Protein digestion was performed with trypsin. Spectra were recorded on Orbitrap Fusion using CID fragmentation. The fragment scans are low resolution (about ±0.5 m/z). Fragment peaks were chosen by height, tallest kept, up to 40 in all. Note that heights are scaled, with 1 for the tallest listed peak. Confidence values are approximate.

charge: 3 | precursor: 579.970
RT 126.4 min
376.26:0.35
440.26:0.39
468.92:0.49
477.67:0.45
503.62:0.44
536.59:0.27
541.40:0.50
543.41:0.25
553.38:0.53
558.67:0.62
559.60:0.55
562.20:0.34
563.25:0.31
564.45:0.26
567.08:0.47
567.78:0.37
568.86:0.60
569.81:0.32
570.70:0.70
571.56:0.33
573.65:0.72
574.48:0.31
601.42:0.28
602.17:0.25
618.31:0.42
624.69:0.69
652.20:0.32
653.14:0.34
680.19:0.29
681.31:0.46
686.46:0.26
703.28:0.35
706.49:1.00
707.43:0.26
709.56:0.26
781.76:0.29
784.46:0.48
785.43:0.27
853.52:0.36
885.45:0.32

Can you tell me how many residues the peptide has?
The peptide is 12 residues long.

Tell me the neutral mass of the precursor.
1736.888 Da, found by subtracting 1.00728 from the m/z and multiplying the difference by 3.

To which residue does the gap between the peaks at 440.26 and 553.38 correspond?
The gap equals 113.12 and corresponds to leucine or isoleucine (L/I), which has a residue mass of 113.08.

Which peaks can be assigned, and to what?
y3 (440.26), y4 (553.38), y6 (784.46), y7 (885.45), b3 (543.41), b4 (706.49), b5 (853.52), b6(2+) (477.67), b4 iso1 (707.43), y6 iso1 (785.43)

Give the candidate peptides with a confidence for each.
(+229.16)-ALEYFTC(+57.02)ALQHR
Certainty: 0.99

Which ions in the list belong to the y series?
y3, y4, y6 and y7.

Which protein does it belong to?
Superkiller complex protein 3 (SKIC3, Q6PGP7), residues 699 to 710.

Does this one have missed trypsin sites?
None were missed.